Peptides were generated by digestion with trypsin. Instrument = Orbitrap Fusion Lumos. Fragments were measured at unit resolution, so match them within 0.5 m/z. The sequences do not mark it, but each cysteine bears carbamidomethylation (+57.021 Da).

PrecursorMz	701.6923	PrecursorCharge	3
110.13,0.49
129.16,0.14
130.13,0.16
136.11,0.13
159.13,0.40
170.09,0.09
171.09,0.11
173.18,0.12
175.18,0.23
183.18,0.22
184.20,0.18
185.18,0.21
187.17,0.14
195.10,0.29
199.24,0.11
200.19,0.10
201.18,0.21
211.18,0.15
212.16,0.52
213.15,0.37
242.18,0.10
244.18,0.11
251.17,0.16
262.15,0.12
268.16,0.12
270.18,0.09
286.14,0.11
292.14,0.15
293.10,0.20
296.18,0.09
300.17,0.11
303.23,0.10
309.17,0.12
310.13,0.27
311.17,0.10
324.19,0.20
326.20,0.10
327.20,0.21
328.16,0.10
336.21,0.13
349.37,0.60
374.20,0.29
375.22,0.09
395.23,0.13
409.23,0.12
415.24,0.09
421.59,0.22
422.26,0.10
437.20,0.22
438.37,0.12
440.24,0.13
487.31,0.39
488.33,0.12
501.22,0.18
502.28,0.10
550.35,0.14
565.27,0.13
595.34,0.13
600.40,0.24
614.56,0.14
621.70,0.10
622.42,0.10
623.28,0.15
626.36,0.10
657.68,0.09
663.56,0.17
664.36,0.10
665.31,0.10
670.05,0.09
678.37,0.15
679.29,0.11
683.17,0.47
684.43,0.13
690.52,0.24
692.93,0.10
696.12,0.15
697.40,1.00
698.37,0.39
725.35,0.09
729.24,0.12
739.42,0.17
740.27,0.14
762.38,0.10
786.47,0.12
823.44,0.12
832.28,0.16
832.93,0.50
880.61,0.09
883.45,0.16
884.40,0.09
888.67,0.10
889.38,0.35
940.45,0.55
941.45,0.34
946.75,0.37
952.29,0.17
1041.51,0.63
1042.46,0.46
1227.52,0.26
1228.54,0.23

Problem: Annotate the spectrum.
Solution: 175.18: y1+ +R, 303.23: y2+ +Q, 374.20: y3+ +A, 487.31: y4+ +L, 244.18: y4++, 600.40: y5+ +L, 697.40: y6+ +P, 349.37: y6++, 883.45: y8+ +GE, 940.45: y9+ +G, 1041.51: y10+ +T, 614.56: y11++ +W, 683.17: y12++ +H, 832.93: y15++ +GEI, 889.38: y16++ +I, 946.75: y17++ +D, 212.16: b2+ +NP, 327.20: b3+ +D, 440.24: b4+ +I, 626.36: b6+ +GE, 286.14: y2-NH3+, 195.10: b2-NH3+, 310.13: b3-NH3+, 739.42: b7+ or y13++, 110.13: imm(H), 159.13: imm(W), 375.22: y3+ 13C, 488.33: y4+ 13C, 698.37: y6+ 13C, 884.40: y8+ 13C, 941.45: y9+ 13C, 1042.46: y10+ 13C

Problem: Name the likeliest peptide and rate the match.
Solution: NPDIGEIHWTGGEPLLAQR
Posterior probability: 0.99

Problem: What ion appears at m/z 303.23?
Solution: Peak m/z 303.23 -> y2+: the last 2 residues (QR), charge 1+.

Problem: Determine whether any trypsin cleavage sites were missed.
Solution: The peptide contains none.

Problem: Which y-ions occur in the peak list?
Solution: y1, y2, y3, y4, y5, y6, y8, y9, y10, y11, y12, y15, y16 and y17.

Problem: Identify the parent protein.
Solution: Putative radical SAM superfamily protein 2 (SPN3US_0164, G5DEQ7), residues 22 to 40.